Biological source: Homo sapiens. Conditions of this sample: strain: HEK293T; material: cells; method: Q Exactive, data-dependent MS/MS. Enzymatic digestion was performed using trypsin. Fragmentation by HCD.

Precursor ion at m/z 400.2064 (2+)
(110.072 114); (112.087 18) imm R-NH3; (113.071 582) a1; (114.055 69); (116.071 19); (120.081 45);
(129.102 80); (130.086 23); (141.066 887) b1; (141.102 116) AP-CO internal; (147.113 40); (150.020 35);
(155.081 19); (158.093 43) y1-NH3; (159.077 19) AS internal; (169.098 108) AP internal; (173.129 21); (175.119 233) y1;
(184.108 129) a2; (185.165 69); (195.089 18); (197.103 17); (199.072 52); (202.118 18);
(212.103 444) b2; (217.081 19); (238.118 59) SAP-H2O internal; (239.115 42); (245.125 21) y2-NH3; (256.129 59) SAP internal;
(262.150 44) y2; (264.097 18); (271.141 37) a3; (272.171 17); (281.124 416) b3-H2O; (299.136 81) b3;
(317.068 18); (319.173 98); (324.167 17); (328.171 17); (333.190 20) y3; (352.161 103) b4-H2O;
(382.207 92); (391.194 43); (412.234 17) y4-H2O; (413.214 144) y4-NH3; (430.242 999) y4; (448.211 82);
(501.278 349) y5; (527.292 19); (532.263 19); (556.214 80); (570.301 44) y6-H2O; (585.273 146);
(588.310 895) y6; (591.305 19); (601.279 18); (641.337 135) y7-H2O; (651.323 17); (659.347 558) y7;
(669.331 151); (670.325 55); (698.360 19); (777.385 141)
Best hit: (+43.01)-PASAPASR (confidence 0.99)
PTMs: carbamylation on the N-terminus
Elemental formula: C32H54N12O12
Monoisotopic mass: 798.3984 Da
Intensity explained: 79%
Backbone bonds with an ion: 7 of 7
Organism: Homo sapiens